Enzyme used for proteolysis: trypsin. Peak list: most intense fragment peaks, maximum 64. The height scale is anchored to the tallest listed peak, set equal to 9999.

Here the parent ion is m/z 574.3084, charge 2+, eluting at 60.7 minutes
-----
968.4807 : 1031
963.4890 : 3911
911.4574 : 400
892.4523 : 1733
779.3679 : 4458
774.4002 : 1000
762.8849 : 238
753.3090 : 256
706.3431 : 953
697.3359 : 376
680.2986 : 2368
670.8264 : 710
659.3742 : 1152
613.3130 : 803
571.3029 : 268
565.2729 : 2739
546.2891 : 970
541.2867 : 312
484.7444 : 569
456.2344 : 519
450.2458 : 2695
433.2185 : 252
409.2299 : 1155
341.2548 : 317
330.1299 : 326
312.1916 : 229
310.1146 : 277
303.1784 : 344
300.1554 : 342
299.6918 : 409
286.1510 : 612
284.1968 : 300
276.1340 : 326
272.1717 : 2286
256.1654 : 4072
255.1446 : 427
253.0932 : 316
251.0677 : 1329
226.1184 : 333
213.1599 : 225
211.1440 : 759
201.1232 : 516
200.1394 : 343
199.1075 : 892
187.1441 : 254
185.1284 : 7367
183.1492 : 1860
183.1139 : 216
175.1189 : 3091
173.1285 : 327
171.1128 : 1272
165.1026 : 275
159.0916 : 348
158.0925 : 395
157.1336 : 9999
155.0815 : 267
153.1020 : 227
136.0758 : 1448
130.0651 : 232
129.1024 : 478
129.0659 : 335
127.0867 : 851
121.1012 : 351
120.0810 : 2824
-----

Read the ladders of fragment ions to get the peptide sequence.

The precursor has m/z 574.3084 and charge 2+, which gives a neutral mass of 1146.602 Da.

Stepping through the y ions from the C-terminus, beginning from water plus a proton (19.018):
y1 175.1189: +156.1011 = R
y2 303.1784: +128.0595 = Q
y3 450.2458: +147.0674 = F
y4 565.2729: +115.0271 = D
y5 680.2986: +115.0257 = D
y6 779.3679: +99.0693 = V
y7 892.4523: +113.0844 = L/I
y8 963.4890: +71.0367 = A
From the final y ion to the full peptide (MH+): 184.12 = perhaps A + L/I (order unknown)

b ions, from the N-terminus, starting at a proton (1.007):
b2 185.1284: +184.1211 = perhaps A + L/I (order unknown)
b3 256.1654: +71.0370 = A

Combined: <gap 184.1211>ALVDDFQR. These steps give only the mass of each gap. Read L as L or I.

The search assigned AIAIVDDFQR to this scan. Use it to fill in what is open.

The gap of 184.1211 is AI, calculated 184.121.
Peptide mass: 1146.603 Da (calculated).

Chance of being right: 99%
Assignments:
| m/z | ion |
|---|---|
| 120.08 | imm. F |
| 157.13 | a2 |
| 158.09 | y1-17 |
| 175.12 | y1 |
| 185.13 | b2 |
| 213.16 | internal IV |
| 256.17 | b3 |
| 276.13 | internal FQ |
| 284.20 | internal AIV |
| 286.15 | y2-17 |
| 303.18 | y2 |
| 330.13 | internal VDD |
| 433.22 | y3-17 |
| 450.25 | y3 |
| 565.27 | y4 |
| 680.30 | y5 |
| 779.37 | y6 |
| 892.45 | y7 |
| 963.49 | y8 |